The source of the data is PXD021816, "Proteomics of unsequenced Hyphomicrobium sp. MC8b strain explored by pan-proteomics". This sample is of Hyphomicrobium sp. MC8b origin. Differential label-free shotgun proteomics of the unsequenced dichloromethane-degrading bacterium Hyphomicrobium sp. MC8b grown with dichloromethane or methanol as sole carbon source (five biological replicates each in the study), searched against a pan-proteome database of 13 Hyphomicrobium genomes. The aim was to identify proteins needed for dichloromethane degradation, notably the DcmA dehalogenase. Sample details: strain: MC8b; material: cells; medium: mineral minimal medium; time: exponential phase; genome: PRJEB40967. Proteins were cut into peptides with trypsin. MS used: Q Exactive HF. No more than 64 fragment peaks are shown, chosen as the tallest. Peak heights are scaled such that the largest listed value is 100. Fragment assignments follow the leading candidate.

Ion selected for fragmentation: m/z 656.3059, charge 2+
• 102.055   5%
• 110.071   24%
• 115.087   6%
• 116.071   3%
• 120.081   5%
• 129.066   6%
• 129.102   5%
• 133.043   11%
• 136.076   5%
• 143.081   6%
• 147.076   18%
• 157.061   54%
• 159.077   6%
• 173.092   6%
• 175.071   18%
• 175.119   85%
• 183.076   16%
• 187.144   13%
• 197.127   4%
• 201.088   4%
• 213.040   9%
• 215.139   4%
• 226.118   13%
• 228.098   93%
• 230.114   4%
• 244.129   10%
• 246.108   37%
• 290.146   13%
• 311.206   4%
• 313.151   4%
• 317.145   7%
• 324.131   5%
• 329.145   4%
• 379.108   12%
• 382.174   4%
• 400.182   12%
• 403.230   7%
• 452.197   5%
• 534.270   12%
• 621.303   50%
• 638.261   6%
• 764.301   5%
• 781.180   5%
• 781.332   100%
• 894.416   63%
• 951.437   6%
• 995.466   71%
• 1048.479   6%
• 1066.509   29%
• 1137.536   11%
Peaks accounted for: y1 +R at 175.119 | y2 +D at 290.146 | y3 +I at 403.230 | y4 +M at 534.270 | y5 +S at 621.303 | y6 +C[+57.0215] at 781.332 | y7 +L at 894.416 | y8 +T at 995.466 | y9 +A at 1066.509 | y10 +A at 1137.536 | b2 +SS at 175.071 | b3 +A at 246.108 | b4 +A at 317.145 | y6-NH3 at 764.301 | b2-H2O at 157.061 | b3-H2O at 228.098 | b5-H2O at 400.182 | a2 at 147.076 | int AA-CO at 115.087 | int AA at 143.081 | int SA at 159.077 | int AT at 173.092 | int TL-CO at 187.144 | int TL-H2O at 197.127 | int TL at 215.139 | int AAT-H2O at 226.118 | int SAA at 230.114 | int AAT at 244.129 | int C[+57.0215]SM at 379.108 | imm C(cam) at 133.043
Interpretation: SSAATLC[+57.0215]SMIDR, probability 0.99
Modified residues: carbamidomethylation on C7
Theoretical neutral mass: 1310.5959 Da
Mass error: +1.0 ppm
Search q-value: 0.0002
Neutral mass: 1310.597 Da
Order not fixed by the main ion series: none